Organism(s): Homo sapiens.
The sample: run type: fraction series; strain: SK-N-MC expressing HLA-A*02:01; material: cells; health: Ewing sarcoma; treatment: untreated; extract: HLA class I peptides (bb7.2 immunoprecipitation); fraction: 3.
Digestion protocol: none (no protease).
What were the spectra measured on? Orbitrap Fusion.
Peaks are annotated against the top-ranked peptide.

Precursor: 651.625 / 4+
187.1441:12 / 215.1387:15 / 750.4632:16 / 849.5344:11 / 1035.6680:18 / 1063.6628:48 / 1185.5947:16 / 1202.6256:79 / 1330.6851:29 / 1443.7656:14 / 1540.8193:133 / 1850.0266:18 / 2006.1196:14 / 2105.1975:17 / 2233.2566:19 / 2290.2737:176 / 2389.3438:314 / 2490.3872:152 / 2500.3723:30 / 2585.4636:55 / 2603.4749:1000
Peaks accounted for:
ion	m/z
y11	1202.6256
y12	1330.6851
y13	1443.7656
y14	1540.8193
y17	1850.0266
y18	2006.1196
y19	2105.1975
y20	2233.2566
y21	2290.2737
y22	2389.3438
y23	2490.3872
b2	215.1387
b10	1063.6628
y11-NH3	1185.5947
a2	187.1441
a10	1035.6680
p	2603.4749
Candidate peptides:
  LTVGQVRPLVPLQPVTQNRASRSS (90%)
Mods: none
Calculated mass: 2602.4667 Da
Intensity explained: 95%
Cleavages seen: 11 of 23
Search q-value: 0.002
Organism: Homo sapiens
Precursor neutral mass: 2602.471 Da
Order not shown by the fragments: P8-V10, P14-S24